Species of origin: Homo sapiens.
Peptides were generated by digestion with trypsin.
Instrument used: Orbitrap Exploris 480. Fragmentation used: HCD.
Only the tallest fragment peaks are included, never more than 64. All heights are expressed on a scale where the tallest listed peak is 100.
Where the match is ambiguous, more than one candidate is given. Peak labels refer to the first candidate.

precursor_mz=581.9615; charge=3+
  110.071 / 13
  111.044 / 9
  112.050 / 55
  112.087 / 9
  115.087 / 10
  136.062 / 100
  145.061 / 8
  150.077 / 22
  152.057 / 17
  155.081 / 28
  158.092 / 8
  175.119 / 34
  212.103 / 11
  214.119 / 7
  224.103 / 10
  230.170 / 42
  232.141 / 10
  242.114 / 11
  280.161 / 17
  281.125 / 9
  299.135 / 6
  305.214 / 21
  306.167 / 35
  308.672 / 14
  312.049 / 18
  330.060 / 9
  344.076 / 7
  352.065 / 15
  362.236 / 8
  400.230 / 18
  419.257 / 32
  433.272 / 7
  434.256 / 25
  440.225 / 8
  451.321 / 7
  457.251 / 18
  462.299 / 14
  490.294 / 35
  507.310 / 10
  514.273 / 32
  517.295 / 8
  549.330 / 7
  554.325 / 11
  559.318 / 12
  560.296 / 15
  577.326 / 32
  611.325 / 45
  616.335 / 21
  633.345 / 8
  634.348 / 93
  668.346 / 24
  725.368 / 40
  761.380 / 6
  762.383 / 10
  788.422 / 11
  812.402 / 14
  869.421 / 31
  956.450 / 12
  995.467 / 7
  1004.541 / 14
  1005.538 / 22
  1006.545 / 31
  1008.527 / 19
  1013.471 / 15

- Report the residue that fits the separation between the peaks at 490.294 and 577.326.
  gap=87.032; residue=serine (S); residue mass=87.032

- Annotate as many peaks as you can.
  175.119 y1, 232.141 y2, 400.230 y4, 457.251 y5, 514.273 y6, 611.325 y7, 306.167 y7^2, 668.346 y8, 725.368 y9, 812.402 y10, 869.421 y11, 956.450 y12, 1013.471 y13, 362.236 b1, 419.257 b2, 490.294 b3, 577.326 b4, 634.348 b5, 788.422 b7, 158.092 y1-NH3, 440.225 y5-NH3, 995.467 y13-H2O, 559.318 b4-H2O, 616.335 b5-H2O, 462.299 a3, 549.330 a4, 145.061 internal-SG, 155.081 internal-GP, 212.103 internal-GPG, 224.103 internal-SGP-H2O, 242.114 internal-SGP, 299.135 internal-SGPG, 112.087 Imm-R-NH3, 305.214 cleaved tag

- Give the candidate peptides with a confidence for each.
  (tmtpro)-GGASGPGSGSGGPGGPAGR (99%)

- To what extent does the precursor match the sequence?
  Calc. m/z 581.9613, error +0.3 ppm.

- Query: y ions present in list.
  y1, y2, y4, y5, y6, y7, y8, y9, y10, y11, y12 and y13.

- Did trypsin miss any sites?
  No missed sites.